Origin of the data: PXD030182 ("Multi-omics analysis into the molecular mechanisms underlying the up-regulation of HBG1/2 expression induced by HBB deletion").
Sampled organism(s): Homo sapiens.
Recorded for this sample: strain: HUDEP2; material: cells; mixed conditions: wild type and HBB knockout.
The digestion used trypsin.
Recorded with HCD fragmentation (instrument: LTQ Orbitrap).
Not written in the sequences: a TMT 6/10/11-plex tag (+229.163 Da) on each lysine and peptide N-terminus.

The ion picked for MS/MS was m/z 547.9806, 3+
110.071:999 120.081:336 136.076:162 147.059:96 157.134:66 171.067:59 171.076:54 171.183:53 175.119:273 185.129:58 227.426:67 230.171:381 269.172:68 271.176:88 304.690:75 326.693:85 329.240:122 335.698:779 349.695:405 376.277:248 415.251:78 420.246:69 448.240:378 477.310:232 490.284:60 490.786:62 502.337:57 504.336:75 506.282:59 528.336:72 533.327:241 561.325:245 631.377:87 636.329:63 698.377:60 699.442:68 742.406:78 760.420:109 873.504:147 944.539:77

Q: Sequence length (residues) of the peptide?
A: It contains 11 residues.

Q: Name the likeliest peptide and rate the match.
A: W(diox)IHALEETILR, fairly high

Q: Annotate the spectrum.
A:
110.071 immonium H
157.134 int AL-CO
175.119 y1
185.129 int AL
230.171 cleaved tag
271.176 y2-NH3
349.695 b3(2+)
420.246 a1
448.240 b1
502.337 y4
506.282 b6(2+)
533.327 a2
561.325 b2
631.377 y5
698.377 b3
742.406 y6-H2O
760.420 y6
873.504 y7
944.539 y8

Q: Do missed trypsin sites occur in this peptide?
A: Missed sites: 0.